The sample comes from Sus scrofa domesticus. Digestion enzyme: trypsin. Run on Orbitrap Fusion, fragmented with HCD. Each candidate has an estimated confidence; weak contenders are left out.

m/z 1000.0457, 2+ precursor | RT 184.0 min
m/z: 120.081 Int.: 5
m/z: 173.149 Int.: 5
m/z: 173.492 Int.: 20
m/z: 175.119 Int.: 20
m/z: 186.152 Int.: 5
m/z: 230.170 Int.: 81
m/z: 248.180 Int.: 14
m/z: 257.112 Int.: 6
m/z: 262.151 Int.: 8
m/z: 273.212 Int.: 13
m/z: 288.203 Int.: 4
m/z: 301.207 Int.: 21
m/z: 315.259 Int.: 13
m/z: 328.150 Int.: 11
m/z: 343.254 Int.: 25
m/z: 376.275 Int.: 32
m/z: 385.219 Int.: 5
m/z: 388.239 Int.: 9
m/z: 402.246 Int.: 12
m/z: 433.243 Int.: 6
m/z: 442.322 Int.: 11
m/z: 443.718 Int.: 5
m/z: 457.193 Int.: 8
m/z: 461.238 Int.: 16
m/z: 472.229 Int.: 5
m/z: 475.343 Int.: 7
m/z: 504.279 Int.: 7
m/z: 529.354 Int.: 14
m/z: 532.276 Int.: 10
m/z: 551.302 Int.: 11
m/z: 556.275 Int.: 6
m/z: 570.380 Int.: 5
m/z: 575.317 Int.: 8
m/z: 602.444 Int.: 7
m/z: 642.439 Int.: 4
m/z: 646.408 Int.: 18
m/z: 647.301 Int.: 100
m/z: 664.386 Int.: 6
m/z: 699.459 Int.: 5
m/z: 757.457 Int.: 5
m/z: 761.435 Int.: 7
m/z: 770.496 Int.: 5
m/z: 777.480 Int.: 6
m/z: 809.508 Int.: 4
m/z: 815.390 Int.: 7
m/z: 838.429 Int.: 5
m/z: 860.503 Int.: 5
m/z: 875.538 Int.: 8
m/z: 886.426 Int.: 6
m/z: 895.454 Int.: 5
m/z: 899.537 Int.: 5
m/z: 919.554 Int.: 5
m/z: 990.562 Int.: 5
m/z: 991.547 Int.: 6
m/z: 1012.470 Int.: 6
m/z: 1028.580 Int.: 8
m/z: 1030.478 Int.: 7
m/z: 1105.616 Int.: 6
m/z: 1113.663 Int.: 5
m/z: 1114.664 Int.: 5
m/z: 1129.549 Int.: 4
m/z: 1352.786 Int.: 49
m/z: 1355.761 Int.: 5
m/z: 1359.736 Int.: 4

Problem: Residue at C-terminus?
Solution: R (arginine).

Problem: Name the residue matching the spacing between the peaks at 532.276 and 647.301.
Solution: Gap 115.025: aspartate (D), residue mass 115.027.

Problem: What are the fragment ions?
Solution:
- y1, 175.119
- y2, 288.203
- y3, 402.246
- y6, 757.457
- y10, 1113.663
- y13, 1352.786
- b1, 301.207
- b2, 461.238
- b3, 532.276
- b4, 647.301
- b6, 815.390
- b7, 886.426
- b9, 1030.478
- b10, 1129.549
- y3-NH3, 385.219
- b9-H2O, 1012.470
- a1, 273.212
- a2, 433.243
- a3, 504.279
- cleaved tag, 230.170
- y10 M+1, 1114.664

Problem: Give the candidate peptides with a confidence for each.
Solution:
1. [TMT6plex]-AC[Carbamidomethyl]ADPAAGSVILLENLR: 99%

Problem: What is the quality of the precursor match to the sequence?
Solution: The theoretical m/z is 1000.0458, which gives an error of -0.1 ppm.

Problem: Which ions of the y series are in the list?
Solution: y1, y2, y3, y6, y10 and y13.